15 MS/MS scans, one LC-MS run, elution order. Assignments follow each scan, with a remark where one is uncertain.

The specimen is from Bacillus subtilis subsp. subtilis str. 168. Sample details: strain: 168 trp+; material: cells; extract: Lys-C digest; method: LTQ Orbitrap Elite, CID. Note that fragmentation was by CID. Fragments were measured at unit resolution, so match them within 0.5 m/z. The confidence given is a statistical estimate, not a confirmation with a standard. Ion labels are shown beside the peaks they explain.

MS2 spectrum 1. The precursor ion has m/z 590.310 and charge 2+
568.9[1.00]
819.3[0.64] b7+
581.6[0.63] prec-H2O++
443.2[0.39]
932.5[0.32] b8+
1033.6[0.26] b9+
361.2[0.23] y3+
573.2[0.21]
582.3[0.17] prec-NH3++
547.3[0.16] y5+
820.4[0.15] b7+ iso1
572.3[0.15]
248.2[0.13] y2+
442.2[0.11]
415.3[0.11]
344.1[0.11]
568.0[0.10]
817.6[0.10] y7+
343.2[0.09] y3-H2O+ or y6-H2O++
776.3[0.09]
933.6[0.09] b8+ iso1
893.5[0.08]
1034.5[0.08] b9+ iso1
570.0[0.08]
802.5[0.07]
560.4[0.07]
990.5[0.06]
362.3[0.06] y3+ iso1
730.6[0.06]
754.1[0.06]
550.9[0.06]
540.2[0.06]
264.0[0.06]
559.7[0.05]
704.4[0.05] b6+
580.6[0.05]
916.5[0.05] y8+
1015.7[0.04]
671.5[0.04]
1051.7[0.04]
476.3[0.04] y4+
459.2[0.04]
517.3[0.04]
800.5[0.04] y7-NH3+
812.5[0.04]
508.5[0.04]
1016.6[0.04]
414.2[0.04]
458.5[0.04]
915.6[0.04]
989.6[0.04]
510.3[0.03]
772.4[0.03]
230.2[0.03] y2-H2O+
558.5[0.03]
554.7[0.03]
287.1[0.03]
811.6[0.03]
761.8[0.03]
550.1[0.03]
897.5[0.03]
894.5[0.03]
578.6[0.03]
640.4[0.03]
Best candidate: [Carbamyl]-GYVNRADLTK (confidence 0.90)
Calculated mass: 1178.6044 Da | Bond coverage: 7 of 9 | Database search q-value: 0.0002

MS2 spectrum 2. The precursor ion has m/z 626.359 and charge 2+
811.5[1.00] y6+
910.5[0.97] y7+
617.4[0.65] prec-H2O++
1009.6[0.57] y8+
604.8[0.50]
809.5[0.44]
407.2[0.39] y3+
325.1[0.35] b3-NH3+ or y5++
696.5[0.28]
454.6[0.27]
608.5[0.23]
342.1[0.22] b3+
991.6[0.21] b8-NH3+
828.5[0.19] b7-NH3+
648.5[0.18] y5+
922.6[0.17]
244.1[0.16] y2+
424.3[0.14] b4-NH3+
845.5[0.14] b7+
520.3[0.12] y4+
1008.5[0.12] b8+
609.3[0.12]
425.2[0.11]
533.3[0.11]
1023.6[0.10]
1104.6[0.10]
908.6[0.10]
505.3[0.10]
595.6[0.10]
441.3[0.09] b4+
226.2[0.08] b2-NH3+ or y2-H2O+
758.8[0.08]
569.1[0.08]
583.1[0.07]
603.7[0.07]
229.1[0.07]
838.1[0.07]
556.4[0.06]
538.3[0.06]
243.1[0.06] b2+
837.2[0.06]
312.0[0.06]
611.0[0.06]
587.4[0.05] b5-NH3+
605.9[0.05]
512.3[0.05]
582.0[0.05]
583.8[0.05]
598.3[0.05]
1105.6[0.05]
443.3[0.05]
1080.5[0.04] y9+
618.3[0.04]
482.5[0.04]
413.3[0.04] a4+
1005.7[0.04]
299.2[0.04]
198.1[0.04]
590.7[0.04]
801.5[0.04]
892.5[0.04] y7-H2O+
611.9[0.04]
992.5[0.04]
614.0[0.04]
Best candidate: K[Carbamyl]AVVYQIYPK (confidence 0.60); else [Carbamyl]-KAVVYQIYPK (confidence 0.30)

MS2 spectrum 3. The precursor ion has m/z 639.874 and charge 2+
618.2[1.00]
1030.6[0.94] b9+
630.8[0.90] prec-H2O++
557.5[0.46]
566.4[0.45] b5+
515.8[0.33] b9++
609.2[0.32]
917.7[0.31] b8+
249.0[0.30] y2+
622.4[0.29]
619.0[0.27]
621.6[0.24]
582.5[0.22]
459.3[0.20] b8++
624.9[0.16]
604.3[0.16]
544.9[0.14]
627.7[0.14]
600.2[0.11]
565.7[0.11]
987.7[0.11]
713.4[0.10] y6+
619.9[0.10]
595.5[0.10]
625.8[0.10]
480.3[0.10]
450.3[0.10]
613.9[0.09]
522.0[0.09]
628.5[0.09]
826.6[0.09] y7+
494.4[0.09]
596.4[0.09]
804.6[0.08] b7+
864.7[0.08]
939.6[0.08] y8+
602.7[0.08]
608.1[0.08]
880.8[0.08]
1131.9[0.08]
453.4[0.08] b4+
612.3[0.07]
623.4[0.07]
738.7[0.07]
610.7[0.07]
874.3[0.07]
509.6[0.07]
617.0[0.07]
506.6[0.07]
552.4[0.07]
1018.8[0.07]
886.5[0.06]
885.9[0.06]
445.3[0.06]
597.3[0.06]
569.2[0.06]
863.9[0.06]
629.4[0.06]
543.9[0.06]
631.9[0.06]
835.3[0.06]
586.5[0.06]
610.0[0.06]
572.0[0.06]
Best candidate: [Carbamyl]-APKLIHTLITE (confidence 0.80); else APK[Carbamyl]LIHTLITE (confidence 0.05)

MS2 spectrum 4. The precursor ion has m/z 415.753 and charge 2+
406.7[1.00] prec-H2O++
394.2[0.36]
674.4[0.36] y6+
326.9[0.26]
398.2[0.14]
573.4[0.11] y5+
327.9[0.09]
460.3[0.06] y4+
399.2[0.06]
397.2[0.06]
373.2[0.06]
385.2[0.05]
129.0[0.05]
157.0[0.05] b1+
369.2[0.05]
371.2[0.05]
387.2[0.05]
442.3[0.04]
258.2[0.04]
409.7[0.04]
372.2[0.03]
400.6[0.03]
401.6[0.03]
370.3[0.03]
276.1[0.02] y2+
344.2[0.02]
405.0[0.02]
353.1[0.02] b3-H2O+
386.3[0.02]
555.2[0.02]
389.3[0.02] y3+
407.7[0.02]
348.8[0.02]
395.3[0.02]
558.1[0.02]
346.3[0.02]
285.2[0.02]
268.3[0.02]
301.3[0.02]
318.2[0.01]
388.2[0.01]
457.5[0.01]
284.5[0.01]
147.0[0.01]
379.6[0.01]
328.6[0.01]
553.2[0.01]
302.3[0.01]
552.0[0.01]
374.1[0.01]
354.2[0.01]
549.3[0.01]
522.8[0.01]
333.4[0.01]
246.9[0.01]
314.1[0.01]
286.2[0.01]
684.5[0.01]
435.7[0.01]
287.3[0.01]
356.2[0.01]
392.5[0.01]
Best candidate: [Carbamyl]-ITLAIEK (confidence 0.85)
Calculated mass: 829.4909 Da | Bond coverage: 5 of 6 | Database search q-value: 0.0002

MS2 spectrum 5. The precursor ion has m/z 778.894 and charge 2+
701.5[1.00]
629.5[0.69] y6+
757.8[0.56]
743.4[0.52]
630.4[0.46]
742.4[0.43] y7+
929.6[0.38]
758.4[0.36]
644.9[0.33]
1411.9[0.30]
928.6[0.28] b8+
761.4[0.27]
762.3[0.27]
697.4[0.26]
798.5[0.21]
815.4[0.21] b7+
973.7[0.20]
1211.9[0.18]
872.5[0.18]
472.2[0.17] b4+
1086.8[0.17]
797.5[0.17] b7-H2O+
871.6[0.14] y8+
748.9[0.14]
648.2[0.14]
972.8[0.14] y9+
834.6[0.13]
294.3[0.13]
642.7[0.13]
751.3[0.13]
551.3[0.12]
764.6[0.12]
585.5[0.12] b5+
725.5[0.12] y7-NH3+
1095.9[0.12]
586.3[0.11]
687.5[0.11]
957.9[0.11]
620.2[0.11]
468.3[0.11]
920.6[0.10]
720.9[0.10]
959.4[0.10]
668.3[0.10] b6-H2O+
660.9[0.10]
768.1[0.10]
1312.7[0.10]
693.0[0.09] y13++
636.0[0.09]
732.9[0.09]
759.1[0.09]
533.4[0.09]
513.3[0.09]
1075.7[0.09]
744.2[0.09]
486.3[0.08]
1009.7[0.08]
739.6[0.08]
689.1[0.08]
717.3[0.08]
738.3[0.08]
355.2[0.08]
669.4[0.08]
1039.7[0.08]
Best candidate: [Carbamyl]-EAVEITEIPAANEK (confidence 0.40)

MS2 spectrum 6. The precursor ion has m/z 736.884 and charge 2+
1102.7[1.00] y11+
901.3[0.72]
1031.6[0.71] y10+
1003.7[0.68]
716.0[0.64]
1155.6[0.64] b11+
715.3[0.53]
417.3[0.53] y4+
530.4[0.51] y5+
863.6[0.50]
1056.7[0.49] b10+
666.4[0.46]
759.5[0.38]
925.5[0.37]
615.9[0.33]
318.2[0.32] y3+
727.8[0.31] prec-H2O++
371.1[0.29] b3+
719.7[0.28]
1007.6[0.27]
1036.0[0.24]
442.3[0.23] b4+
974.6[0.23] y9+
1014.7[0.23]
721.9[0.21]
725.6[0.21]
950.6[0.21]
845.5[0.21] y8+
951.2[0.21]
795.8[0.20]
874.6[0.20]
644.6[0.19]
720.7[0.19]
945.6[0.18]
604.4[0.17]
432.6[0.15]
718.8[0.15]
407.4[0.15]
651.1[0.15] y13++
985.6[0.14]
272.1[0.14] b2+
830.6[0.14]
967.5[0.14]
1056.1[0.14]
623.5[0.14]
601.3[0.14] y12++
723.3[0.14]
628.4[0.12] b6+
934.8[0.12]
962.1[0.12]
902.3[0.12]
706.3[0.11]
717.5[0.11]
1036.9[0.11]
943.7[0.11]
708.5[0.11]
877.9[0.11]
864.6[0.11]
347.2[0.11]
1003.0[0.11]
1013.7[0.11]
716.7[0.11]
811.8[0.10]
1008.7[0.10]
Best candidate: [Carbamyl]-EVVAGEDSLIVNGK (confidence 0.90)
Calculated mass: 1471.7518 Da | Bond coverage: 9 of 13 | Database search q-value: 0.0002

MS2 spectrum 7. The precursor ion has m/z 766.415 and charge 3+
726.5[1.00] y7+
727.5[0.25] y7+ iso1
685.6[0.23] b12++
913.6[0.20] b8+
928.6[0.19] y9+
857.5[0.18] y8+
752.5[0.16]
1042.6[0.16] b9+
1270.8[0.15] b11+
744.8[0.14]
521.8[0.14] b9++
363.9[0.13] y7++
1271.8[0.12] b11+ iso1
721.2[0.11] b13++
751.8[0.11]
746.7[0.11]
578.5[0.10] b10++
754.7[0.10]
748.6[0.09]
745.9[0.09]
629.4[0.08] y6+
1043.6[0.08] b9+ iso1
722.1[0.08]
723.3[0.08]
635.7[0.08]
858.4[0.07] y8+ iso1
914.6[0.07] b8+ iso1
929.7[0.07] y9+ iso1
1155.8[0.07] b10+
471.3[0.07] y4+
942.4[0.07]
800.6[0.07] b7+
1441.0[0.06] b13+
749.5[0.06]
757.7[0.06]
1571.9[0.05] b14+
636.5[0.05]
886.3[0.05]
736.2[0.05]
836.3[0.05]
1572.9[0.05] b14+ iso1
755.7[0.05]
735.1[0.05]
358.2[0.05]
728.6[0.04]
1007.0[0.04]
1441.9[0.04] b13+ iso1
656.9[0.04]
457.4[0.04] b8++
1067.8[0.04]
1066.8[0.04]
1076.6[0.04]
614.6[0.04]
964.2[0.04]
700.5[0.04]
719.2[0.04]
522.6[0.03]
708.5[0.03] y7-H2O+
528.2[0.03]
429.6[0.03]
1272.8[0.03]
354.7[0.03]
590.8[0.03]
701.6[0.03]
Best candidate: [Carbamyl]-VISSDRVLELDVAMPGTPRAK (confidence 0.80)

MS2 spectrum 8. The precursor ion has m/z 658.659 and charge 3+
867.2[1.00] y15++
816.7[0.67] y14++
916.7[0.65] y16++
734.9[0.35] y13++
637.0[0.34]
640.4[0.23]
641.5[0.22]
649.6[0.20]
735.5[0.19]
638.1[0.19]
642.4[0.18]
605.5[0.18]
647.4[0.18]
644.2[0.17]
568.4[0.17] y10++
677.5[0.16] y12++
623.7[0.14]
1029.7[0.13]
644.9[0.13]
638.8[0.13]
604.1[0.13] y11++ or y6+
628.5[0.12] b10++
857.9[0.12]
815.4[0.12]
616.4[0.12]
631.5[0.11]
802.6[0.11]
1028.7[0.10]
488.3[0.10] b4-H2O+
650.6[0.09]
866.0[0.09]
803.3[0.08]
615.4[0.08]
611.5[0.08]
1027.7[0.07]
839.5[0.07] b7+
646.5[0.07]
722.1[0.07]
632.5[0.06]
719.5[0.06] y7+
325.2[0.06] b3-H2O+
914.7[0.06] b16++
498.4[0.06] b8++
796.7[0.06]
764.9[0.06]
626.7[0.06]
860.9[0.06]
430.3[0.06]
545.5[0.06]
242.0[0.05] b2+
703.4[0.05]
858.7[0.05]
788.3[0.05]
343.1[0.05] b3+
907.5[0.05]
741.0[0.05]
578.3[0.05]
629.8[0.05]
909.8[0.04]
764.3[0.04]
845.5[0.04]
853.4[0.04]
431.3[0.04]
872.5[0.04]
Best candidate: [Carbamyl]-VVTYDFARLM[Oxidation]DGATEVK (confidence 0.80)

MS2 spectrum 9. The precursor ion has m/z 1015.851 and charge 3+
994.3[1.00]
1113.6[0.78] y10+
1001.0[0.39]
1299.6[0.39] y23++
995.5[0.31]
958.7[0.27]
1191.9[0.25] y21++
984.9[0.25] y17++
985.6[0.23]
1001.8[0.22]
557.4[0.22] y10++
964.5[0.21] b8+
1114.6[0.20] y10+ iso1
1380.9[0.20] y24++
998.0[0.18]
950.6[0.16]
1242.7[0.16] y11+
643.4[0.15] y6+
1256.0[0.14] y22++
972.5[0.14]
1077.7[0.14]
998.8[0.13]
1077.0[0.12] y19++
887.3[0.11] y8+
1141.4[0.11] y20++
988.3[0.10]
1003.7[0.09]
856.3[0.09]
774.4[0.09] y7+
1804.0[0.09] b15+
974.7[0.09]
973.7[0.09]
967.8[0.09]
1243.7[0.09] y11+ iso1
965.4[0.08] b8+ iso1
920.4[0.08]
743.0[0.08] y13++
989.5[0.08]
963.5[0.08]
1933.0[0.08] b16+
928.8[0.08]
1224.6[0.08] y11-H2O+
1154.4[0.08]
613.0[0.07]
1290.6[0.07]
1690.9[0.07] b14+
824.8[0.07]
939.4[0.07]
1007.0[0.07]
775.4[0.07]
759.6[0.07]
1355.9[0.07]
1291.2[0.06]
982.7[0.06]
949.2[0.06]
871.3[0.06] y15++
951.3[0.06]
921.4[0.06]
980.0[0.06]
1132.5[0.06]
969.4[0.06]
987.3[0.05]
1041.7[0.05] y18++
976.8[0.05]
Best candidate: [Carbamyl]-ELYSQTQAILNKEEIEPEIMPVKGDK (confidence 0.85)
Calculated mass: 3044.5376 Da | Bond coverage: 16 of 25 | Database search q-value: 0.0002

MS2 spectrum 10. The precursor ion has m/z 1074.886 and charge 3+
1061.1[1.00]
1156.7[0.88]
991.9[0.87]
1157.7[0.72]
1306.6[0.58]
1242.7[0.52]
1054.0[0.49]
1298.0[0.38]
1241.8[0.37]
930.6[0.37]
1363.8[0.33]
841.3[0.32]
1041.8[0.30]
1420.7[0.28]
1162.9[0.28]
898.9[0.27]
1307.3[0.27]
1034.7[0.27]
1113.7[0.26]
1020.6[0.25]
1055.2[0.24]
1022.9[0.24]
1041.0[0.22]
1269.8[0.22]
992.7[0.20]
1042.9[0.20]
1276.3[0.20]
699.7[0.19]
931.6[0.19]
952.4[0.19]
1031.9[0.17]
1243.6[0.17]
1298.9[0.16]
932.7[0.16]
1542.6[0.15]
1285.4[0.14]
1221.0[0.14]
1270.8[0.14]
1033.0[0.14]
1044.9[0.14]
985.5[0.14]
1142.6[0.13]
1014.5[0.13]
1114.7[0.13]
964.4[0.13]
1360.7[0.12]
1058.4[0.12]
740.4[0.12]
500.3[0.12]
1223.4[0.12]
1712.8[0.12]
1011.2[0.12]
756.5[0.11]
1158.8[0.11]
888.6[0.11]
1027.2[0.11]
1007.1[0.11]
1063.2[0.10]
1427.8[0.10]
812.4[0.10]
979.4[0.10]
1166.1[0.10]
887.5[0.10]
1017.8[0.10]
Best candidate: unidentified

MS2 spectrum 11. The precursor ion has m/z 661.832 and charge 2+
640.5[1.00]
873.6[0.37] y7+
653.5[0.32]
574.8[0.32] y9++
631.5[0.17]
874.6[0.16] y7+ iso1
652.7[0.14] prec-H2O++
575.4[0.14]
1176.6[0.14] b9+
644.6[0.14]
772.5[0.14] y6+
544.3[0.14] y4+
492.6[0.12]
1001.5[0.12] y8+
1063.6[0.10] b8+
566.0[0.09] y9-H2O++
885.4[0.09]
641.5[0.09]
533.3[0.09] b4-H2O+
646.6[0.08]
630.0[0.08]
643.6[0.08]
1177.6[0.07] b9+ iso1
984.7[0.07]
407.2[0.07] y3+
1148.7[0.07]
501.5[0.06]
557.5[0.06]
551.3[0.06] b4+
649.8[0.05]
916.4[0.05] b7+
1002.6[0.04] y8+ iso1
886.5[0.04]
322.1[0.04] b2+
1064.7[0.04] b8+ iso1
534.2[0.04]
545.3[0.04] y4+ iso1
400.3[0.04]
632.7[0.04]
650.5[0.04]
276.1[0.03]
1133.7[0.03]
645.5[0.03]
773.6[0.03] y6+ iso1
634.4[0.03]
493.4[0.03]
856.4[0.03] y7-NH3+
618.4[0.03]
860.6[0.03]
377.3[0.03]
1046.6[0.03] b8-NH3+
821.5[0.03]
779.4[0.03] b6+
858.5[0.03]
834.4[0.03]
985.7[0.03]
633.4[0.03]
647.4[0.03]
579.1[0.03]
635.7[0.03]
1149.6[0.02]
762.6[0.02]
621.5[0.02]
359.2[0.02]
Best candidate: [Carbamyl]-MFQTLDHFLK (confidence 0.90)
Calculated mass: 1321.6489 Da | Bond coverage: 8 of 9 | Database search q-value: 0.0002

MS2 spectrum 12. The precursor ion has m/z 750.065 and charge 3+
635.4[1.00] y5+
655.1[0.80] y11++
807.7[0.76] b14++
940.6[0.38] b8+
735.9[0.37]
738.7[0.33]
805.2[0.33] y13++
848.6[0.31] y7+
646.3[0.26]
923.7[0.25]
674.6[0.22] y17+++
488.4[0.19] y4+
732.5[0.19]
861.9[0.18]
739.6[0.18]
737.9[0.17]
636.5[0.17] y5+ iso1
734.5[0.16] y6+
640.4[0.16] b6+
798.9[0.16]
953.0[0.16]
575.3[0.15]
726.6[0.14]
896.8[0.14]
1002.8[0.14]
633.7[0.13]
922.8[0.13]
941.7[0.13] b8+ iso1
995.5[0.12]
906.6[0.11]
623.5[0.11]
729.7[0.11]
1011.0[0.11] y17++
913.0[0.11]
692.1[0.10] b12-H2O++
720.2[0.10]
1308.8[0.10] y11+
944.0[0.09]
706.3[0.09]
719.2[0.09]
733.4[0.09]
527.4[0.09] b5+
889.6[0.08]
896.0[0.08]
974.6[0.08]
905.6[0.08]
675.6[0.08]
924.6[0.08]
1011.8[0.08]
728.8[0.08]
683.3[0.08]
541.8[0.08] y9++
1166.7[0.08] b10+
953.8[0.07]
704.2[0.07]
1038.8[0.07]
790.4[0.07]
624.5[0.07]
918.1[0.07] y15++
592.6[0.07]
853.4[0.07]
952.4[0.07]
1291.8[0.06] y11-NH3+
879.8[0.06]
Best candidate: LNGELINWPESFNVFGK[Carbamyl]LK (confidence 0.85)
Calculated mass: 2247.1688 Da | Bond coverage: 10 of 18 | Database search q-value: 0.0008

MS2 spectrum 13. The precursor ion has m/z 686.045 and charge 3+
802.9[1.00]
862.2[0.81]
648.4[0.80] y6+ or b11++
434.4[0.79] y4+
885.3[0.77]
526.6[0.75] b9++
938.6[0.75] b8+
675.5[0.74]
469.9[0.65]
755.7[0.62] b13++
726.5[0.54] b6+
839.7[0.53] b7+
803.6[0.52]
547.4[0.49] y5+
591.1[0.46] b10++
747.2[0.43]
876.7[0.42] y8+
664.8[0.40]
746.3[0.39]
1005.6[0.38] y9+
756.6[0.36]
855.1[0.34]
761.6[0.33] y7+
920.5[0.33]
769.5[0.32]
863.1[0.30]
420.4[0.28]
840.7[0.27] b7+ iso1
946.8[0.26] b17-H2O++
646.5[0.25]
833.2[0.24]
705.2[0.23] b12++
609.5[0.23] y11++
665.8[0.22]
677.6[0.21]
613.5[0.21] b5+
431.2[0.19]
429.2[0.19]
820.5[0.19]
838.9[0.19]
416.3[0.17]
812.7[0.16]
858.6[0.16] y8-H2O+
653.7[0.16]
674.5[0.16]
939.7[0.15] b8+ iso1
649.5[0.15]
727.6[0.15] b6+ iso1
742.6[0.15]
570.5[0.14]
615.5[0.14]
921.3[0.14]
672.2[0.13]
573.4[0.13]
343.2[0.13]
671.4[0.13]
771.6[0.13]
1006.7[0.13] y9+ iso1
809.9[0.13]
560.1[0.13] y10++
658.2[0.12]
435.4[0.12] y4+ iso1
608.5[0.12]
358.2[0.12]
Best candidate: [Carbamidomethyl]-VIDNNIIVLEDLTLDTAK (confidence 0.70)

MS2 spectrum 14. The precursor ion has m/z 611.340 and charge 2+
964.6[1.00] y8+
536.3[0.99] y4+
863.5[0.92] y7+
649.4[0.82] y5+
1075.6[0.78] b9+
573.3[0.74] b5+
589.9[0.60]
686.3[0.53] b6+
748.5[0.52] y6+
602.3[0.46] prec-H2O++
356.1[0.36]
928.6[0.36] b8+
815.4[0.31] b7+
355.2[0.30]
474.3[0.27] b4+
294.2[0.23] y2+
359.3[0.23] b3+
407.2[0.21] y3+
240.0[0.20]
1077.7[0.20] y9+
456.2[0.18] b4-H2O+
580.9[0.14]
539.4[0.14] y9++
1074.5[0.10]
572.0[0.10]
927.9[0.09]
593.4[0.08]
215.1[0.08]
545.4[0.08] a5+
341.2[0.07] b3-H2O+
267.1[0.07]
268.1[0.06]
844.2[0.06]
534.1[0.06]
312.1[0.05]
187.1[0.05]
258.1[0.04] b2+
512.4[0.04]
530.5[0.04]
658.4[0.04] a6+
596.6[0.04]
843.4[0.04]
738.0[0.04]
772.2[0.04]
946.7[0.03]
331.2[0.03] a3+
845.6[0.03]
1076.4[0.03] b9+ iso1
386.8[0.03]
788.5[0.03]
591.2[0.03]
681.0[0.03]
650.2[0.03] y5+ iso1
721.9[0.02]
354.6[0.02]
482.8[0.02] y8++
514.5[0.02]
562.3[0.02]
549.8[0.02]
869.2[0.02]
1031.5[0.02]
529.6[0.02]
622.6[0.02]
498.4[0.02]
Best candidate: [Carbamyl]-TITDVIELFK (confidence 0.90)
Calculated mass: 1220.6653 Da | Bond coverage: 9 of 9 | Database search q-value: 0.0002

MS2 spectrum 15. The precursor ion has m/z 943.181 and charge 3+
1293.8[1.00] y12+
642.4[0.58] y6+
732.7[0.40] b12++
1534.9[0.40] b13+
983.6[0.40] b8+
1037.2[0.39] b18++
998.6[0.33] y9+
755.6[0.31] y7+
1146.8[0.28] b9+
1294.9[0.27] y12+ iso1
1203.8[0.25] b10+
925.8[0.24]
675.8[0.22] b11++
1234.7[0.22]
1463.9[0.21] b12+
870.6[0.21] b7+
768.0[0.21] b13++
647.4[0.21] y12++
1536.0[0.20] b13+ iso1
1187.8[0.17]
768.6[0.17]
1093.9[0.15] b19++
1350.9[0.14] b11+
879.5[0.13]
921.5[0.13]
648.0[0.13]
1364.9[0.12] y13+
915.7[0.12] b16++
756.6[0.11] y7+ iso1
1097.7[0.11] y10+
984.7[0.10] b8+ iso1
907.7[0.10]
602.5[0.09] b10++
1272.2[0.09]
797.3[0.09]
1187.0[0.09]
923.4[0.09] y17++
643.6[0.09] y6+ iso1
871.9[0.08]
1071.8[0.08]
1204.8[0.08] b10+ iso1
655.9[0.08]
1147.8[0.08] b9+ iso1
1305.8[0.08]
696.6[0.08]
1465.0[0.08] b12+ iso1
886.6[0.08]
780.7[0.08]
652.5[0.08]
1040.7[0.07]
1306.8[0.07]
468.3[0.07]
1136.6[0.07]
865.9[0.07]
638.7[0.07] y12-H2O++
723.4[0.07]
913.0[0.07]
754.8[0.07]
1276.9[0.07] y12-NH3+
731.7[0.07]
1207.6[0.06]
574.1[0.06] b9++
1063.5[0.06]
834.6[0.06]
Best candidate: [Carbamyl]-EEAERLVIYGFLAPVVNELPIEGVK (confidence 0.25)